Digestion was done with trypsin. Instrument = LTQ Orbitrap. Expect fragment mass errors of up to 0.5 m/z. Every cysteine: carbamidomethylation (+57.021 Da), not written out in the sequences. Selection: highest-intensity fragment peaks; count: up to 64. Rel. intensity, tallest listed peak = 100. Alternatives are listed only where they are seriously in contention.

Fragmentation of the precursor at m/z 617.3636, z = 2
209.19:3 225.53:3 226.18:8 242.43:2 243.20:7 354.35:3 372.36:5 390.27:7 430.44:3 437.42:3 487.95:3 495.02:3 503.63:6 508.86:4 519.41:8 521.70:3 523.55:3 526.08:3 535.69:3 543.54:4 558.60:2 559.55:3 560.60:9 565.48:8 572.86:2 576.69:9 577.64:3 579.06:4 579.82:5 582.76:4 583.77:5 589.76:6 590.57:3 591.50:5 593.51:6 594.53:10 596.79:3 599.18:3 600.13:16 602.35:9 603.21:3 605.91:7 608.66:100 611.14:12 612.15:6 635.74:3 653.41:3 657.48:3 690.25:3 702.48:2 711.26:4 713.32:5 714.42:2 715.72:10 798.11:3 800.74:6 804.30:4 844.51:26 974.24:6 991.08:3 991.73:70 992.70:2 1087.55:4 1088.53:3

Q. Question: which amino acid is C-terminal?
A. K = lysine.

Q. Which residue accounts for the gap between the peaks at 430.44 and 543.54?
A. The observed gap, 113.10, agrees with the residue mass of leucine or isoleucine (L/I), 113.08.

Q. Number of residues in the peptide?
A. 11 residues long.

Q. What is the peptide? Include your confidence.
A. NKFETAIGILK (firm)

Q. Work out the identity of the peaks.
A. 226.18 -> b2-NH3, 372.36 -> b3-H2O, 390.27 -> b3, 430.44 -> y4, 519.41 -> b4, 543.54 -> y5, 560.60 -> y10++, 602.35 -> b5-H2O, 608.66 -> p-H2O++, 715.72 -> y7, 844.51 -> y8 or b8-NH3, 991.73 -> y9, 992.70 -> y9 isotope, 1087.55 -> b10, 1088.53 -> b10 isotope

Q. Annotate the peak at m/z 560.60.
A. The annotation at m/z 560.60 is y10++, which stands for the last 10 residues (KFETAIGILK), charge 2+.

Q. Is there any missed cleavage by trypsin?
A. The peptide has 1, after K2.